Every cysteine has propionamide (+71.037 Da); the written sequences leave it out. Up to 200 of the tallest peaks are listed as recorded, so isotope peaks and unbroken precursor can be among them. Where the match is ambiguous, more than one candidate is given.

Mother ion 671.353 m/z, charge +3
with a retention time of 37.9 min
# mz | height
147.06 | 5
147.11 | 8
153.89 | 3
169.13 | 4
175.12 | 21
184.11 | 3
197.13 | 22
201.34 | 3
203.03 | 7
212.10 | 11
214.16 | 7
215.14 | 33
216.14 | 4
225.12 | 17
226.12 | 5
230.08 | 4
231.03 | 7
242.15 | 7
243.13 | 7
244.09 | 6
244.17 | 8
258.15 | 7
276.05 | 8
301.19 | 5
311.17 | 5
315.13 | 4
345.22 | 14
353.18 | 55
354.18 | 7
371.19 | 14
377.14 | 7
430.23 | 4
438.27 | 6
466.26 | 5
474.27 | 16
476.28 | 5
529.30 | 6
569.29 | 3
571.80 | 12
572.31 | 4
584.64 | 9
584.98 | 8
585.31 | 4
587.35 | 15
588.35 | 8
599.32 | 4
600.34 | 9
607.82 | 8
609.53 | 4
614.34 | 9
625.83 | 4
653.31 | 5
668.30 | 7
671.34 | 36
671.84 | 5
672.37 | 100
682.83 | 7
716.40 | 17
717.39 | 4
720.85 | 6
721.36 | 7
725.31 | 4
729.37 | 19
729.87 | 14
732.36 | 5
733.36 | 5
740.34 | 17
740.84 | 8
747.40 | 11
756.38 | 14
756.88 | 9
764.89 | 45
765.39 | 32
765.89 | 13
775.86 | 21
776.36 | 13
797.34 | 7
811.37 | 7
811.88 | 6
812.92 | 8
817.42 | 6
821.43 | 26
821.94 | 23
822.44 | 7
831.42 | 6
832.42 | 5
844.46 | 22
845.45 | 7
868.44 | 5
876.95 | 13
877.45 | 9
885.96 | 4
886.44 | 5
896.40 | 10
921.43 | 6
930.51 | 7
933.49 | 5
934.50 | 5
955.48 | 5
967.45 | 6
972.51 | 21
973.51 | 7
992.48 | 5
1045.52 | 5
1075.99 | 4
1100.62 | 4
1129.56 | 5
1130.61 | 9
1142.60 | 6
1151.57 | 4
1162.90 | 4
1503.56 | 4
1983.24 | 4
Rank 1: ELQIANENKQQELEAVR (almost certain)
Formula: C84H142N26O31
Calculated mass: 2011.0334 Da
Backbone bonds with an ion: 13 of 16
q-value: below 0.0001
Taxon: Bos taurus
Order not shown by the fragments: E1-L2, N6-E7, A15-V16
Fragment annotation: y1 = 175.12, y3 = 345.22, y4 = 474.27, y5 = 587.35, y6 = 716.40, y7 = 844.46, y8 = 972.51, y9 = 1100.62, y10^2 = 607.82, y12^2 = 729.37, y13^2 = 764.89, y14^2 = 821.43, b2 = 243.13, b3 = 371.19, y8-NH3 = 955.48, y10-NH3^2 = 599.32, y12-NH3^2 = 720.85, y13-NH3^2 = 756.38, y14-NH3^2 = 812.92, y15-NH3^2 = 876.95, y16-NH3^2 = 933.49, b2-H2O = 225.12, b3-H2O = 353.18, b4-H2O = 466.26, b10-NH3 = 1151.57, a2 = 215.14, internal LQ-CO = 214.16, internal LQ = 242.15, internal NE = 244.09, internal ANE = 315.13, a2+i = 216.14, b3-H2O+i = 354.18, y5+i = 588.35, y6+i = 717.39, y12-NH3^2+i = 721.36, y12^2+i = 729.87, y13-NH3^2+i = 756.88, y13^2+i = 765.39, y13^2+2i = 765.89, y14^2+i = 821.94, y14^2+2i = 822.44, y15-NH3^2+i = 877.45
Likely also present: NDFAVESYENR (2+), giving b2 = 230.08, b3 = 377.14, y5 = 668.30, y6 = 797.34, y8 = 967.45

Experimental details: Source species: Bos taurus. Sample details: strain: German Holstein; material: kidney cortex and medulla; medium: total mixed ration, 15% crude protein. The proteins had been digested by trypsin. The spectra were recorded on Q Exactive HF.